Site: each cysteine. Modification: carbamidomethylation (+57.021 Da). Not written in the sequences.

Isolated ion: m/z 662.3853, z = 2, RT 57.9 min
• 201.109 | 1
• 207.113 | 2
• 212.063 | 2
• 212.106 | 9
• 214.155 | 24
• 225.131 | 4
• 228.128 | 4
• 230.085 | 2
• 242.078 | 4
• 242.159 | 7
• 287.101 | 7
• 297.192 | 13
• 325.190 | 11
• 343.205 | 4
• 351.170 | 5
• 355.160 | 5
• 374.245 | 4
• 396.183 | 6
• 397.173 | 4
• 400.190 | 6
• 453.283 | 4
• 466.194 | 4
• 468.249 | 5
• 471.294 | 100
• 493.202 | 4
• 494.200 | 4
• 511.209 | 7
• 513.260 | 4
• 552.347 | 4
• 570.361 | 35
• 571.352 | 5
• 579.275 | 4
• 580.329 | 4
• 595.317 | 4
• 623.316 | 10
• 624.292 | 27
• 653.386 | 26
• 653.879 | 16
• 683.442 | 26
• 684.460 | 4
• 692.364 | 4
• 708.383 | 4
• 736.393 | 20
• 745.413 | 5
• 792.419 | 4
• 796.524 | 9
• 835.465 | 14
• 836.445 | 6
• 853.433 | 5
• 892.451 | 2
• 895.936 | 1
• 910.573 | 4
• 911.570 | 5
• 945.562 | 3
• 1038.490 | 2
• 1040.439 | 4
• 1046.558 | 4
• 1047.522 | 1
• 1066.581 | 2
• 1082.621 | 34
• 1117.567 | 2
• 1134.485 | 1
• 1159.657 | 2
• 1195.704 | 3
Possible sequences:
#1 QIGDNLIVPGGIK (99%)
Calculated monoisotopic mass: 1322.7558 Da
Precursor error: +0.2 ppm
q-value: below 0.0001
Precursor neutral mass: 1322.756 Da
Peak assignments:
• 201.109 | 1 [none]
• 207.113 | 2 [none]
• 212.063 | 2 [none]
• 212.106 | 9 [none]
• 214.155 | 24 [a2]
• 225.131 | 4 [none]
• 228.128 | 4 [none]
• 230.085 | 2 [none]
• 242.078 | 4 [none]
• 242.159 | 7 [none]
• 287.101 | 7 [int. GDN]
• 297.192 | 13 [none]
• 325.190 | 11 [int. PGGI]
• 343.205 | 4 [none]
• 351.170 | 5 [none]
• 355.160 | 5 [none]
• 374.245 | 4 [y4]
• 396.183 | 6 [b4-H2O]
• 397.173 | 4 [b4-NH3]
• 400.190 | 6 [none]
• 453.283 | 4 [none]
• 466.194 | 4 [none]
• 468.249 | 5 [none]
• 471.294 | 100 [y5]
• 493.202 | 4 [none]
• 494.200 | 4 [none]
• 511.209 | 7 [b5-NH3]
• 513.260 | 4 [none]
• 552.347 | 4 [none]
• 570.361 | 35 [y6]
• 571.352 | 5 [none]
• 579.275 | 4 [none]
• 580.329 | 4 [none]
• 595.317 | 4 [none]
• 623.316 | 10 [b6-H2O]
• 624.292 | 27 [b6-NH3]
• 653.386 | 26 [prec-H2O++]
• 653.879 | 16 [prec-NH3++]
• 683.442 | 26 [y7]
• 684.460 | 4 [none]
• 692.364 | 4 [none]
• 708.383 | 4 [none]
• 736.393 | 20 [b7-H2O]
• 745.413 | 5 [none]
• 792.419 | 4 [none]
• 796.524 | 9 [y8]
• 835.465 | 14 [b8-H2O]
• 836.445 | 6 [b8-NH3]
• 853.433 | 5 [none]
• 892.451 | 2 [none]
• 895.936 | 1 [none]
• 910.573 | 4 [y9]
• 911.570 | 5 [none]
• 945.562 | 3 [none]
• 1038.490 | 2 [none]
• 1040.439 | 4 [none]
• 1046.558 | 4 [b11-H2O]
• 1047.522 | 1 [none]
• 1066.581 | 2 [none]
• 1082.621 | 34 [y11]
• 1117.567 | 2 [none]
• 1134.485 | 1 [none]
• 1159.657 | 2 [b12-H2O]
• 1195.704 | 3 [y12]

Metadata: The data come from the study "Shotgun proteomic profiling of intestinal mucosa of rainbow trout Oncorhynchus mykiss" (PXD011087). Species sampled: Oncorhynchus mykiss. Recorded for this sample: material: posterior intestinal mucosa; treatment: mock exposure (sterile tryptic soya broth); time: 3 days post exposure; extract: FASP tryptic digest. The protease here was trypsin. Which instrument? TripleTOF 5600.